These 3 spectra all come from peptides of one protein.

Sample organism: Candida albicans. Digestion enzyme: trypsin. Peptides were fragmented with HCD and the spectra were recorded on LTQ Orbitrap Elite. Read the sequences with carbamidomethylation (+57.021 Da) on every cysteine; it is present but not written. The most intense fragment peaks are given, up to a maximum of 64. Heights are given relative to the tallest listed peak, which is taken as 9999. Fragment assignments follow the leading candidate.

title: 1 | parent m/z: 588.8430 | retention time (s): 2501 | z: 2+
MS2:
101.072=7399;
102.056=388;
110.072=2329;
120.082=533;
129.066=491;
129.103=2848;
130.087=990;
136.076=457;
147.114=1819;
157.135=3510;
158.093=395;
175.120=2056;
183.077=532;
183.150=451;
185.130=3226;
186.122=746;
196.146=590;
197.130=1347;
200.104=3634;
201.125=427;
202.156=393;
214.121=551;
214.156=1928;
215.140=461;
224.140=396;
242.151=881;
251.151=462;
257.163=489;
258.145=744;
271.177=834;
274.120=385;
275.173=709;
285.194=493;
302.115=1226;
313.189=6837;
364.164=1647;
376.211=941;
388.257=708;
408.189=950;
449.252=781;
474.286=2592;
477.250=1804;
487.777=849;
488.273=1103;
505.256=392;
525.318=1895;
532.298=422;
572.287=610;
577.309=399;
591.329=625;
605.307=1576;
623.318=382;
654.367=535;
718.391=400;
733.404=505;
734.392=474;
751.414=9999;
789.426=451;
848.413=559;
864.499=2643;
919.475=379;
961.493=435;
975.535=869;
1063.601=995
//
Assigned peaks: 147.114 = y1 +K | 275.173 = y2 +Q | 388.257 = y3 +L | 525.318 = y4 +H | 654.367 = y5 +E | 751.414 = y6 +P | 376.211 = y6++ | 864.499 = y7 +L | 1063.601 = y9 +AQ | 532.298 = y9++ | 185.130 = b2 +IA | 313.189 = b3 +Q | 789.426 = b7 | 129.103 = y1-H2O | 130.087 = y1-NH3 | 257.163 = y2-H2O | 258.145 = y2-NH3 | 733.404 = y6-H2O | 734.392 = y6-NH3 | 975.535 = y8-NH3 | 487.777 = y8-H2O++ | 488.273 = y8-NH3++ | 157.135 = a2 | 285.194 = a3 | 200.104 = internal AQ | 214.156 = internal QL-CO | 242.151 = internal QL | 251.151 = internal HL | 364.164 = internal PEH | 477.250 = internal LPEH | 605.307 = internal PEHLQ | 101.072 = imm(Q) | 102.056 = imm(E) | 110.072 = imm(H)
Putative peptide: IAQLPEHLQK
Chance of being right: 99%

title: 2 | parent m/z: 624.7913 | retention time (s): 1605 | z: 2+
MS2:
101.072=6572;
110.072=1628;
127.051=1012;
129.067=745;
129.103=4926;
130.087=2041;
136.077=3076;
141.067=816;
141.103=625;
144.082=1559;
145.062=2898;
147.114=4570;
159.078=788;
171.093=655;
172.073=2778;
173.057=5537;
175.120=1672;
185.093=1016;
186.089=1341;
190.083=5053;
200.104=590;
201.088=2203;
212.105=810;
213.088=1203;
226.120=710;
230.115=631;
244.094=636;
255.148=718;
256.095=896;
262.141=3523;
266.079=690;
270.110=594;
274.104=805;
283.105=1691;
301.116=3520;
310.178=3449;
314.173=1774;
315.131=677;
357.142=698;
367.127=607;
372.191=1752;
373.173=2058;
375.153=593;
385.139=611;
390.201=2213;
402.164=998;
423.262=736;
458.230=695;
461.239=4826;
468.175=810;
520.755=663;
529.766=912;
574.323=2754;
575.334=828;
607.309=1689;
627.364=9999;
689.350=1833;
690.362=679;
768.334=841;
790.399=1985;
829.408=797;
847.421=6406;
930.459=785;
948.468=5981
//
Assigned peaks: 147.114 = y1 +K | 262.141 = y2 +D | 390.201 = y3 +Q | 461.239 = y4 +A | 574.323 = y5 +L | 689.350 = y6 +D | 790.399 = y7 +T | 847.421 = y8 +G | 948.468 = y9 +T | 173.057 = b2 +DG | 301.116 = b3 +Q | 402.164 = b4 +T | 129.103 = y1-H2O | 130.087 = y1-NH3 | 372.191 = y3-H2O | 373.173 = y3-NH3 | 829.408 = y8-H2O | 930.459 = y9-H2O | 529.766 = y10-H2O++ | 283.105 = b3-H2O | 385.139 = b4-NH3 | 145.062 = a2 | 141.067 = internal TG-H2O | 159.078 = internal TG | 186.089 = internal GQ | 200.104 = internal AQ | 212.105 = internal QT-H2O | 230.115 = internal QT | 244.094 = internal QD | 256.095 = internal GTD-H2O | 274.104 = internal GTD | 315.131 = internal AQD | 375.153 = internal TGTD | 101.072 = imm(Q)
Putative peptide: DGQTGTDLAQDK
Chance of being right: 99%

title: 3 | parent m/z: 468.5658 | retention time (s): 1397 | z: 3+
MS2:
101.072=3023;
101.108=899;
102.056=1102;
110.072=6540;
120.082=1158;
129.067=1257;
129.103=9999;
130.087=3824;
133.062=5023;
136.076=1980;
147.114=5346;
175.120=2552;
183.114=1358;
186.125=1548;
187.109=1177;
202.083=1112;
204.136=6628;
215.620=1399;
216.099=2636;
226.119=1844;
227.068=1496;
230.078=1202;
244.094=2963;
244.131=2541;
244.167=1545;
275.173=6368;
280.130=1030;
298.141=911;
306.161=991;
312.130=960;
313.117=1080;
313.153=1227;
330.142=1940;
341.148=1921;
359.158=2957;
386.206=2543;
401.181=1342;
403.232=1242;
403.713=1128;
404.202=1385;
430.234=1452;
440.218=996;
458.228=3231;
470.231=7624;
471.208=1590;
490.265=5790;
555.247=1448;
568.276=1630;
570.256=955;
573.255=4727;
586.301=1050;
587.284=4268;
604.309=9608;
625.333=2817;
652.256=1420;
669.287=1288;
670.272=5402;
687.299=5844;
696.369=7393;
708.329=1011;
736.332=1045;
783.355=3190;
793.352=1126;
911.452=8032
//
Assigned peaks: 147.114 = y1 +K | 204.136 = y2 +G | 275.173 = y3 +A | 403.232 = y4 +Q | 490.265 = y5 +S | 604.309 = y6 +N | 244.131 = b2 +KD | 359.158 = b3 +D | 458.228 = b4 +V | 573.255 = b5 +D | 687.299 = b6 +N | 129.103 = y1-H2O | 130.087 = y1-NH3 | 186.125 = y2-H2O | 187.109 = y2-NH3 | 386.206 = y4-NH3 | 586.301 = y6-H2O | 587.284 = y6-NH3 | 226.119 = b2-H2O | 341.148 = b3-H2O | 440.218 = b4-H2O | 555.247 = b5-H2O | 669.287 = b6-H2O | 670.272 = b6-NH3 | 783.355 = b7-NH3 | 101.108 = a1 | 430.234 = a4 | 129.067 = internal AG | 202.083 = internal NS | 216.099 = internal SQ | 230.078 = internal DN | 312.130 = internal NSQ-H2O | 330.142 = internal NSQ | 401.181 = internal NSQA | 101.072 = imm(Q)
Putative peptide: KDDVDNINSQAGK
Chance of being right: 99%

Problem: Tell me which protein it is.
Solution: Asr1p (ASR1, A0A1D8PEZ0).

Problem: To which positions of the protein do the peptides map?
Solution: KDDVDNINSQAGK (12-24), DGQTGTDLAQDK (30-41), IAQLPEHLQK (357-366).

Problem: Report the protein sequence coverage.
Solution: Sequence coverage: 35/385 residues, 9%.